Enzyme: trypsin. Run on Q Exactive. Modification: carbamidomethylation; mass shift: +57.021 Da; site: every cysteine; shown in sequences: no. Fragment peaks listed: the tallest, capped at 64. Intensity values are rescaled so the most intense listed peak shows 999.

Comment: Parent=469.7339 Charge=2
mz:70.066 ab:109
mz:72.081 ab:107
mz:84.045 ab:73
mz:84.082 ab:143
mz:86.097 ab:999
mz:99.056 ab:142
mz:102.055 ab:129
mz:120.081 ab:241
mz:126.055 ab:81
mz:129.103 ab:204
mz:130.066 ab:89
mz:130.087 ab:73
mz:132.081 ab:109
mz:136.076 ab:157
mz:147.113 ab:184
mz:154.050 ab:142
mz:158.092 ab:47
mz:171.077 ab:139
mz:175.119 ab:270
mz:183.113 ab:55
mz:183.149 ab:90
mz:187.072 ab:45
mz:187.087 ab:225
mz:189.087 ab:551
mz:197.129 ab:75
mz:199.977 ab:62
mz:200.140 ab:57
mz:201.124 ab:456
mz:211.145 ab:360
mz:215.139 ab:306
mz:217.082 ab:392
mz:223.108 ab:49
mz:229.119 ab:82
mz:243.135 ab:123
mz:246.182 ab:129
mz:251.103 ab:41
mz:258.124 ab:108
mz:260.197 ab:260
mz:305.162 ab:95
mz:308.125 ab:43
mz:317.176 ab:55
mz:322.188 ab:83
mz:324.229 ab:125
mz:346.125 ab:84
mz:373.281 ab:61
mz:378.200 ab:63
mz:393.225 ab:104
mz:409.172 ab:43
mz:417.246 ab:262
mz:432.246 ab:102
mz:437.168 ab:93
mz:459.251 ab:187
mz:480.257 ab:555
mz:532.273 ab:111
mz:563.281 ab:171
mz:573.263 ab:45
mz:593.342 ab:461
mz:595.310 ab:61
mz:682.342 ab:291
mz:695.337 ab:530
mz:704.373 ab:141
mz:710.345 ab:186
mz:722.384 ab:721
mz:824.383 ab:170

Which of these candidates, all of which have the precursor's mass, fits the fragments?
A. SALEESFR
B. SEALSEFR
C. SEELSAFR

C = SEELSAFR. The b and y ion matches total 2 for A, 4 for B and 8 for C.

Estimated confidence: 0.99
Fragment annotation:
86.097  imm L/I
722.384  y6
480.257  y4
189.087  a2
593.342  y5
201.124  internal-LS
217.082  b2
175.119  y1
120.081  imm F
704.373  y6-18
102.055  imm E
393.225  y3
305.162  y2-17
346.125  b3
322.188  y2
84.045  imm E-18
183.113  internal-LS-18
158.092  y1-17
Another precursor seems to contribute: LEYDIER/2 at m/z 469.24, with b2 243.135, y3 417.246, y4 532.273, y5 695.337, y6 824.383